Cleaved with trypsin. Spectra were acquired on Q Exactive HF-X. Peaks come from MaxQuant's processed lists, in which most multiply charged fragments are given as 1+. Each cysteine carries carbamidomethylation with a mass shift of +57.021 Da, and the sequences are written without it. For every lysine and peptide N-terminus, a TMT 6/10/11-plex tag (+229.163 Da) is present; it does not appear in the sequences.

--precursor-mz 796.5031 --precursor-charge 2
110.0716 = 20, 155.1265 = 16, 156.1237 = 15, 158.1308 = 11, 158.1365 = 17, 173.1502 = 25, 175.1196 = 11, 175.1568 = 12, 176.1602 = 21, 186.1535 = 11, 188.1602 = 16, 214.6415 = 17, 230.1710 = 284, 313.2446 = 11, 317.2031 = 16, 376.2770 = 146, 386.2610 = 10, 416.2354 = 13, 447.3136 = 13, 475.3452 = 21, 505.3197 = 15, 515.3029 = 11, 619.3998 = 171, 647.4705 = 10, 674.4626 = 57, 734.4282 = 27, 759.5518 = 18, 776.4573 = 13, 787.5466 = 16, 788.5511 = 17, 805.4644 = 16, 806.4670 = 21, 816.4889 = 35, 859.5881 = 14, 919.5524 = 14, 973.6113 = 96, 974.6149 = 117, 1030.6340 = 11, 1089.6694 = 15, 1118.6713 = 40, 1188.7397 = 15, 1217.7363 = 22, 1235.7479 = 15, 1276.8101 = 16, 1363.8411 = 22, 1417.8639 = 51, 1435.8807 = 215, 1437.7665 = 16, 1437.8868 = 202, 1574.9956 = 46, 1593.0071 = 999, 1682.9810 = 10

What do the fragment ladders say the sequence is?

The precursor, m/z 796.5031 with charge state 2+, has neutral mass 1590.992 Da.

Reading the y ions from the C-terminus, with water plus a proton (19.018) as the start:
y1 376.2770: +357.2592 = K(+229.16)
y2 475.3452: +99.0682 = V
y4 619.3998: +144.0546 = possibly G + S
y5 734.4282: +115.0284 = D
y6 805.4644: +71.0362 = A
The last y ion falls 786.53 short of MH+, which corresponds to a gap of unknown composition

Series: b; read from: N-terminus; start: a proton (1.007):
b1 317.2031: +316.1958 = S with the terminal +229.16
b2 674.4626: +357.2595 = K(+229.16)
b3 787.5466: +113.0840 = L/I
b? 973.6113: +186.0647 = possibly W, or A + D, or E + G
b? 1030.6340: +57.0227 = G
From: last b ion; to: whole peptide (MH+ - H2O); difference: 543.35 = possibly K(+229.16) + W

From b 1030.6340, y 475.3452 and the neutral mass: 87.03 = S

The spectrum matches SKIADGSVK, whose calculated mass is 1590.991 Da. These steps cannot tell L from I.

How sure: 99%
Assignments:
tag ion 230.1710
y4 619.3998
y1 376.2770
b5 iso1 974.6149
b5 973.6113
b2 674.4626
y5 734.4282
y2 475.3452
a3 759.5518
y6 805.4644
b1 317.2031
b3 787.5466
b6 1030.6340